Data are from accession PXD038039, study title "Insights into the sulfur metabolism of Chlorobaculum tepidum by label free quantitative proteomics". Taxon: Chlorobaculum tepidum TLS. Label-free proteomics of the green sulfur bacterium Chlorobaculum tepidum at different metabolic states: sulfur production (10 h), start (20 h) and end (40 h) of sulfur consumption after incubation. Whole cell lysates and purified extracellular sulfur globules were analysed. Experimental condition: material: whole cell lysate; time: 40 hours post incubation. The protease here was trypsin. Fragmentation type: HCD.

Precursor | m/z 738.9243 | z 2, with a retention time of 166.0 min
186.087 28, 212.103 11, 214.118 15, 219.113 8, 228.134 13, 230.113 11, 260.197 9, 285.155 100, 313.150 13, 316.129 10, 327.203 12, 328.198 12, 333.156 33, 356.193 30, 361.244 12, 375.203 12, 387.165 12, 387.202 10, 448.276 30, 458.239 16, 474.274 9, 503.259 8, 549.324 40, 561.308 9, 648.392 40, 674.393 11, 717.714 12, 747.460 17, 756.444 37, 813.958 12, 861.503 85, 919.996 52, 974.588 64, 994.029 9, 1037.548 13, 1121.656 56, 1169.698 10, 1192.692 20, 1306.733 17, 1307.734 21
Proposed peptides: {"AVNAFINVVTSTLK": "near certain, 99%"}
Modified residues: none
Mass error: -0.5 ppm
Share of listed intensity explained: 73%
Bond coverage: 11 of 13
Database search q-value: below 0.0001
Measured neutral mass: 1475.834 Da
Residues the ladder does not order: A1-V2, L13-K14
Identified fragments: {"260.197": "y2", "361.244": "y3", "448.276": "y4", "549.324": "y5", "648.392": "y6", "747.460": "y7", "861.503": "y8", "974.588": "y9", "1121.656": "y10", "1192.692": "y11", "1306.733": "y12", "285.155": "b3", "356.193": "b4", "503.259": "b5", "328.198": "a4", "186.087": "internal NA", "214.118": "internal VN", "219.113": "internal AF", "228.134": "internal IN", "327.203": "internal INV", "333.156": "internal NAF", "375.203": "internal FIN", "474.274": "internal FINV", "1307.734": "y12 iso1"}
Another precursor seems to contribute: AASFPDDWRPIATLLSGNKR, 3+, precursor 739.06. Ions: b3 230.113, y5 561.308, y6 674.393, y11 1169.698